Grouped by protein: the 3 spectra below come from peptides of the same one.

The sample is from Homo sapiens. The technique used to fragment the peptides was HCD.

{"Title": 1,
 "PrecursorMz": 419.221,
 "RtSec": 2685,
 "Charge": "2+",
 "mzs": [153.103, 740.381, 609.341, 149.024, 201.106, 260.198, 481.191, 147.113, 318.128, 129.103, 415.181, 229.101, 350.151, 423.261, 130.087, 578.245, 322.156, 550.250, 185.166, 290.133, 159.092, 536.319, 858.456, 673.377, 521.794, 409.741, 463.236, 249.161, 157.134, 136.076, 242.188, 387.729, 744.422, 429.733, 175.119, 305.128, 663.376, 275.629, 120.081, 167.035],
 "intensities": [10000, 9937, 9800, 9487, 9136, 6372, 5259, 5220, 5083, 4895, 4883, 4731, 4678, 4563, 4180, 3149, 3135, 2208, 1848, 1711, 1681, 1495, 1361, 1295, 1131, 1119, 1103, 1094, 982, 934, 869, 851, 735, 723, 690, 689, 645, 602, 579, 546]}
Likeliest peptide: PMWYLK - 99%
Fragment ions: 740.381 y5+, 609.341 y4+, 201.106 a2+, 260.198 y2+, 481.191 MWY internal, 147.113 y1+, 318.128 MW internal, 129.103 y1-H2O+, 415.181 b3+, 229.101 b2+, 350.151 WY internal, 423.261 y3+, 130.087 y1-NH3+, 578.245 b4+, 322.156 WY-CO internal, 550.250 a4+, 290.133 MW-CO internal, 159.092 immonium W, 463.236 WYL internal, 136.076 immonium Y, 242.188 y2-H2O+

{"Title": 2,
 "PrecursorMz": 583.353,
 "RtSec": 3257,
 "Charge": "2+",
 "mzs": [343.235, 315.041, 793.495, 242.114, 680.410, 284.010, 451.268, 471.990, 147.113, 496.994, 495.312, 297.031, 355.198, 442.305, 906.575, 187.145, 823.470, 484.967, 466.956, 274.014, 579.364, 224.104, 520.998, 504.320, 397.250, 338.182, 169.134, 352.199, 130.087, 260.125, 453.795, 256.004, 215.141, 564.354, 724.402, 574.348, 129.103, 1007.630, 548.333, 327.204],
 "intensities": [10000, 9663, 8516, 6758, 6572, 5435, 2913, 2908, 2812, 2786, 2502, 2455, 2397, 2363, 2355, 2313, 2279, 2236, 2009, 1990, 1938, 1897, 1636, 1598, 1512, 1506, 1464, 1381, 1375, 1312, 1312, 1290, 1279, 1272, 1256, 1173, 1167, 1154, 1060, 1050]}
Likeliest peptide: ASTILTHVPVK - 99%
Fragment ions: 343.235 y3+, 793.495 y7+, 242.114 b3-H2O+, 680.410 y6+, 451.268 LTHV internal, 147.113 y1+, 495.312 y9-H2O++, 355.198 b4-H2O+, 442.305 y4+, 906.575 y8+, 187.145 TI-CO internal, 823.470 b8+, 579.364 y5+, 504.320 y9++, 397.250 y7++, 338.182 THV internal, 352.199 LTH internal, 130.087 y1-NH3+, 260.125 b3+, 453.795 y8++, 215.141 TI internal, 724.402 b7+, 574.348 prec-H2O++, 129.103 y1-H2O+, 1007.630 y9+

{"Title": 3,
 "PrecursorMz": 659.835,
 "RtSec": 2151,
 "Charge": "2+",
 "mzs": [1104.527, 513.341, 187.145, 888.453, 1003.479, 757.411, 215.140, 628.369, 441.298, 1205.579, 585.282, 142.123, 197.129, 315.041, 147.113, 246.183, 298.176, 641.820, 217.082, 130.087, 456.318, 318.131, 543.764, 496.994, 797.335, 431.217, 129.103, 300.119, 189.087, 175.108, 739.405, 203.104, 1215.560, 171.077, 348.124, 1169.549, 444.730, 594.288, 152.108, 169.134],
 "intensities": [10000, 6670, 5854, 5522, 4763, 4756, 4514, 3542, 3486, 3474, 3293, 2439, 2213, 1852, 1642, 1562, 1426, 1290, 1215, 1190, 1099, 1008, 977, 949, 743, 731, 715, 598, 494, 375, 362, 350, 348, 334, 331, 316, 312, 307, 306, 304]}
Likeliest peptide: ITTDMEDGPIVK - 99%
Fragment ions: 1104.527 y10+, 513.341 y5+, 187.145 a2+, 888.453 y8+, 1003.479 y9+, 757.411 y7+, 215.140 b2+, 628.369 y6+, 1205.579 y11+, 197.129 b2-H2O+, 147.113 y1+, 246.183 y2+, 298.176 b3-H2O+, 217.082 TD internal, 130.087 y1-NH3+, 456.318 y4+, 318.131 TTD internal, 543.764 y10-H2O++, 431.217 b4+, 129.103 y1-H2O+, 300.119 TTD-H2O internal, 189.087 TD-CO internal, 175.108 TT-CO internal, 739.405 y7-H2O+, 203.104 TT internal, 348.124 TDM internal, 444.730 y8++, 594.288 y11-H2O++

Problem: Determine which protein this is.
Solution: DNA-directed RNA polymerase III subunit RPC2 (POLR3B, Q9NW08).

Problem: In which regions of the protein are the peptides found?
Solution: PMWYLK (71-76), ASTILTHVPVK (314-324), ITTDMEDGPIVK (502-513).

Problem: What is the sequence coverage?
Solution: They account for 29 of the protein's 1133 residues (3%).